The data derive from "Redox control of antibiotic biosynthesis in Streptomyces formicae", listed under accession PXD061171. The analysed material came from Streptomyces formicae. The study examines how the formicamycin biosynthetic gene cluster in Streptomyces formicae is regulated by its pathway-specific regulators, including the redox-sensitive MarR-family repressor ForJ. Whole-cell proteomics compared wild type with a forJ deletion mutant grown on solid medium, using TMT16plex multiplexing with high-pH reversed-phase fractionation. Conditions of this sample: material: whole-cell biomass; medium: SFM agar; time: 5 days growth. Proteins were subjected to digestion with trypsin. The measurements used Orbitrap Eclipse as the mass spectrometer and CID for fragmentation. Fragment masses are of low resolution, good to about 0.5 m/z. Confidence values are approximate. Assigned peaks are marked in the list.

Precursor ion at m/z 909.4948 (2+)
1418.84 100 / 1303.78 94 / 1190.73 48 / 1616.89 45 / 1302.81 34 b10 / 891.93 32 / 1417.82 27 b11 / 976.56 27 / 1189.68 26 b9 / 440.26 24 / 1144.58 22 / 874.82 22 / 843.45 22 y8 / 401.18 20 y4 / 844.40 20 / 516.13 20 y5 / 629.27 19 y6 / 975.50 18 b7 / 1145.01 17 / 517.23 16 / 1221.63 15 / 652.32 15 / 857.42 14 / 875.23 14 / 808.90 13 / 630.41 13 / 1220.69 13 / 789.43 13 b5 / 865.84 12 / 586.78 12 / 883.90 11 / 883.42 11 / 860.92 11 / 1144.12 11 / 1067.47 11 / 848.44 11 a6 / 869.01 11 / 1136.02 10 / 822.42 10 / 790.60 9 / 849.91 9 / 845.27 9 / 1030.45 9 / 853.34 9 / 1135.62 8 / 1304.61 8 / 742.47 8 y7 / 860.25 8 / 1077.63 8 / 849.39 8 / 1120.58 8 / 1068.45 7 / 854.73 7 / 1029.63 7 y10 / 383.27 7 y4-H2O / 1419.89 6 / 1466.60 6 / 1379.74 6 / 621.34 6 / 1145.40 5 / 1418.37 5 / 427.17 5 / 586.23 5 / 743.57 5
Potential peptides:
1. (+304.21)-GDQALSVTILDPTPS | 0.85
PTMs: a TMTpro tag on the N-terminus
Calculated monoisotopic mass: 1816.9743 Da
Share of listed intensity explained: 22%
Cleavages seen: 6 of 14
Taxon: Streptomyces formicae
Specificity: one end was not made by the enzyme